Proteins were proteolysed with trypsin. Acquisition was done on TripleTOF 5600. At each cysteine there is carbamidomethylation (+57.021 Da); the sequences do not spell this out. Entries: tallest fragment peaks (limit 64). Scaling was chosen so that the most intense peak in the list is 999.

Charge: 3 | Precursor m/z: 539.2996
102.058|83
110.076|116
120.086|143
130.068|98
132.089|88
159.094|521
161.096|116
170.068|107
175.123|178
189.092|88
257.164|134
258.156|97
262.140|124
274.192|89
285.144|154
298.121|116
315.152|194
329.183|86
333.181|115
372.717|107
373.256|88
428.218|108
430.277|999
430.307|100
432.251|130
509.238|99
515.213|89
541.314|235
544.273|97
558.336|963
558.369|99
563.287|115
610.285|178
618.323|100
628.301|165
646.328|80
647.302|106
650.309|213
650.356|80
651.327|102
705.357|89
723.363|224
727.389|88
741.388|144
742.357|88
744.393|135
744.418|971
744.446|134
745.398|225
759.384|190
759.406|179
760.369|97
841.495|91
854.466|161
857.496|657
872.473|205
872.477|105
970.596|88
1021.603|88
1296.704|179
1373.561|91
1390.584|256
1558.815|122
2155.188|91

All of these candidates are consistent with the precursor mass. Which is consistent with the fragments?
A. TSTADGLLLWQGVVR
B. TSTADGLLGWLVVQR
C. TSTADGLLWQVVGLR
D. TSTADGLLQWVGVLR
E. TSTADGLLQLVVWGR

Selected: A, TSTADGLLLWQGVVR.

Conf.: secure
Fragment ions:
159.094: imm(W)
257.164: y2-NH3
262.140: a3
274.192: y2
372.717: y6²⁺
373.256: y3
430.277: y4
515.213: b6-H2O
541.314: y5-NH3
558.336: y5
628.301: b7-H2O
727.389: y6-NH3
741.388: b8-H2O
744.418: y6
759.384: b8
854.466: b9-H2O
857.496: y7
872.473: b9
970.596: y8